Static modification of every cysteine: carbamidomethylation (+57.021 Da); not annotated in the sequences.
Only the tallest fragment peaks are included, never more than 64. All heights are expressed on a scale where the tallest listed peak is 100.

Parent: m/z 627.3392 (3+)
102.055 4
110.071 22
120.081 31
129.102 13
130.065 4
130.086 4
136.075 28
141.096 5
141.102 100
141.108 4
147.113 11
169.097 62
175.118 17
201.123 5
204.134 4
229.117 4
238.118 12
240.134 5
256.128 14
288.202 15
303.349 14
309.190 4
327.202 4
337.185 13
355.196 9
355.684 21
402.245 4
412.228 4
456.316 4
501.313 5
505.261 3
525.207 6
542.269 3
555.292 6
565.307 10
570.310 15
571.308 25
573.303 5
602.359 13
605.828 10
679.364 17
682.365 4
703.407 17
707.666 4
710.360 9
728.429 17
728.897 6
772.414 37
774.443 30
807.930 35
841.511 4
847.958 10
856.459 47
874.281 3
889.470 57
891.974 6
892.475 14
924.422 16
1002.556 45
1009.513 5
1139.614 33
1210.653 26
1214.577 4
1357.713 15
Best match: PAPASVFAHLDATTVLNR
ID confidence: secure
Theoretical neutral mass: 1878.9952 Da; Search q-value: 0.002; Observed mass: 1878.996 Da; Stretches of unproven order: L16-N17
Fragment matches: [(175.118, "y1 +R"), (402.245, "y3 +LN"), (501.313, "y4 +V"), (602.359, "y5 +T"), (703.407, "y6 +T"), (774.443, "y7 +A"), (889.470, "y8 +D"), (1002.556, "y9 +L"), (1139.614, "y10 +H"), (570.310, "y10²⁺"), (1210.653, "y11 +A"), (605.828, "y11²⁺"), (1357.713, "y12 +F"), (679.364, "y12²⁺"), (728.897, "y13²⁺ +V"), (772.414, "y14²⁺ +S"), (807.930, "y15²⁺ +A"), (856.459, "y16²⁺ +P"), (571.308, "y16³⁺"), (891.974, "y17²⁺ +A"), (169.097, "b2 +PA"), (337.185, "b4 +PA"), (141.102, "a2"), (309.190, "a4"), (201.123, "internal TV"), (229.117, "internal LD"), (238.118, "internal PAS-H2O"), (240.134, "internal APA"), (256.128, "internal PAS"), (327.202, "internal VLN"), (355.196, "internal PASV"), (573.303, "internal PASVFA"), (110.071, "Imm-H"), (120.081, "Imm-F")]

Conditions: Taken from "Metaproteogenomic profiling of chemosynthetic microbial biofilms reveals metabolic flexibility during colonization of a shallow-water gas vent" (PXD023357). Sample details: organism: microbial mat metagenome (Epsilon- and Gammaproteobacteria); material: filamentous microbial biofilm; setting: shallow-water marine gas vent, about 3 m depth; extract: total protein, Laemmli buffer and urea, in-gel trypsin digest; method: label-free nanoLC-MS/MS, C18, Q Exactive HF, data-dependent acquisition. Protein cleavage by trypsin.